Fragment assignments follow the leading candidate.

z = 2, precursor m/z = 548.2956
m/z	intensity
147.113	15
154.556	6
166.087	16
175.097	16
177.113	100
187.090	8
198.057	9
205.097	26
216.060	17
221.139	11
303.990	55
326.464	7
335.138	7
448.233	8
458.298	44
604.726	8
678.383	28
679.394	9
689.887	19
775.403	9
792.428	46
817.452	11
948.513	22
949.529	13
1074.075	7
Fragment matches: 147.113 (y1 +K) | 458.298 (y4 +PTL) | 678.383 (y6 +GY) | 792.428 (y7 +N) | 948.513 (y9 +GV) | 205.097 (b2 +FG) | 775.403 (y7-NH3) | 335.138 (internal NGY)
Proposed peptide: FGVNGYPTLK
Confidence: high
PTMs: none
Calculated monoisotopic mass: 1094.5760 Da
Mass error: +0.5 ppm
Intensity explained: 38%
Bond coverage: 6 of 9
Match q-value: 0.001
From protein: Protein disulfide-isomerase (pdia7, Q6NXB9)
Taxon: Danio rerio
Residues the ladder does not order: G5-Y6, P7-L9

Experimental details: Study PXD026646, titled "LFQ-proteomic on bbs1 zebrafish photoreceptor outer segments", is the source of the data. Material from Danio rerio was analysed. The digestion used trypsin. MS instrument: Q Exactive HF | fragmentation: HCD.